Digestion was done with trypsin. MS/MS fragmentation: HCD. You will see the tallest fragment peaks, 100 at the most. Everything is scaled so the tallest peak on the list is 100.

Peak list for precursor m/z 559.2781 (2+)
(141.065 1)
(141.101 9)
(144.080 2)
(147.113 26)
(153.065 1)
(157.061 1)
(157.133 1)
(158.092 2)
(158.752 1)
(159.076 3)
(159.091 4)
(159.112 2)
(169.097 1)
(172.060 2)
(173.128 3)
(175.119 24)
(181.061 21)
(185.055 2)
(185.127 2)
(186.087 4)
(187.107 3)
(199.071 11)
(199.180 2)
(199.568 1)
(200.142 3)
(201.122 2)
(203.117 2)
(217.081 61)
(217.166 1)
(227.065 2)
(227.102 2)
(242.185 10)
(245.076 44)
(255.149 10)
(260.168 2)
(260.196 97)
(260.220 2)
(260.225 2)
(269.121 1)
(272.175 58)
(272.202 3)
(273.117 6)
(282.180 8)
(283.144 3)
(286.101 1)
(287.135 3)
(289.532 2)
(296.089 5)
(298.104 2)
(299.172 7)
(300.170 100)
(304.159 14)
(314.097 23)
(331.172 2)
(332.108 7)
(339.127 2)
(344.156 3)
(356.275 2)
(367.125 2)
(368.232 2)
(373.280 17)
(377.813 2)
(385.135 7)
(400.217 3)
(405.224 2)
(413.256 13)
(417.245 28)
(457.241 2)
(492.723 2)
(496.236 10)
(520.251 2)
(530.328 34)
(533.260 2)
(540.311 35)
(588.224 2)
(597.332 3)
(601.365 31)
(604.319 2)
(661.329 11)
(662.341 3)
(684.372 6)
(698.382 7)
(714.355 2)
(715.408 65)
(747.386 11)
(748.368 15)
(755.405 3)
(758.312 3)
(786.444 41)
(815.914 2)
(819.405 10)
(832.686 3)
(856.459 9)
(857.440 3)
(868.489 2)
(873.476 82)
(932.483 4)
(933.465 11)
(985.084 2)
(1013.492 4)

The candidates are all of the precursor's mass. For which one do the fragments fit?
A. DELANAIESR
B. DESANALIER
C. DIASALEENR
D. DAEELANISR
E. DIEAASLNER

B. Number of matched b and y ions: 3 for A, 11 for B, 1 for C, 1 for D and 2 for E.

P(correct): 99%
Annotation: 873.48 y8, 715.41 y6, 217.08 a2, 245.08 b2, 786.44 y7, 530.33 y4, 601.37 y5, 417.25 y3, 175.12 y1, 314.10 b3-H2O, 304.16 y2, 385.14 b4-H2O, 332.11 b3, 299.17 int NAL, 698.38 y6-NH3, 273.12 int SAN, 186.09 int AN, 159.08 int SA, 287.14 y2-NH3, 344.16 int SANA, 400.22 y3-NH3, 158.09 y1-NH3, 588.22 b6, 227.07 b2-H2O, 185.13 int AL, 141.07 int SA-H2O, 157.13 int AL-CO
Likely also present: VSLASPEM(ox)IR/2 at m/z 559.80, with 187.11 b2, 661.33 y5, 748.37 y6, 819.41 y7, 932.48 y8